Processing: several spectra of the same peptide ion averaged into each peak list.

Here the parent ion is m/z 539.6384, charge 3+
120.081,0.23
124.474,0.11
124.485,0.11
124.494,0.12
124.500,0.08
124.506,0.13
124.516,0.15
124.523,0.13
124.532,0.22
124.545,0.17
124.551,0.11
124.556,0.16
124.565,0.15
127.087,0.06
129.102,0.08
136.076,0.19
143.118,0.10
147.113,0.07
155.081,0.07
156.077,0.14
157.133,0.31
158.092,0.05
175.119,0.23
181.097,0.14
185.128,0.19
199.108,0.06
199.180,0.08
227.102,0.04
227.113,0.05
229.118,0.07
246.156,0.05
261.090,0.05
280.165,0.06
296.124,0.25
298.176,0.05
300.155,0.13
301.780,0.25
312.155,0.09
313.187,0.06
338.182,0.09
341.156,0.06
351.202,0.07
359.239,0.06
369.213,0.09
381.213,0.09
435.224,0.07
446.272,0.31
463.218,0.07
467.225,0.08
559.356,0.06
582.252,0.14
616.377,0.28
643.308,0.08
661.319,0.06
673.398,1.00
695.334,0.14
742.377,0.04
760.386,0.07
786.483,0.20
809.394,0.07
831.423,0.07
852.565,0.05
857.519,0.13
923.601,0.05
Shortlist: {"LADYPTVAIGGISLAR": "near certain, 99%"}
PTMs: none; Matched intensity: 49%; Bonds covered: 13 of 15; Protein match: Thiamine-phosphate synthase (thiE, P30137)
Fragment annotation: 673.398 y7, 157.133 a2, 446.272 y4, 616.377 y6, 175.119 y1, 786.483 y8, 136.076 Y immonium, 185.128 b2, 181.097 int. PT-H2O, 857.519 y9, 300.155 b3, 369.213 int. PTVA, 643.308 b6-H2O, 760.386 b7, 831.423 b8, 463.218 b4, 435.224 a4, 199.108 int. PT, 359.239 y3, 559.356 y5, 280.165 int. PTV-H2O, 661.319 b6, 298.176 int. PTV, 158.092 y1-NH3, 246.156 y2, 742.377 b7-H2O

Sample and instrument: The sample was sourced from Escherichia coli. Peptides were fragmented with HCD.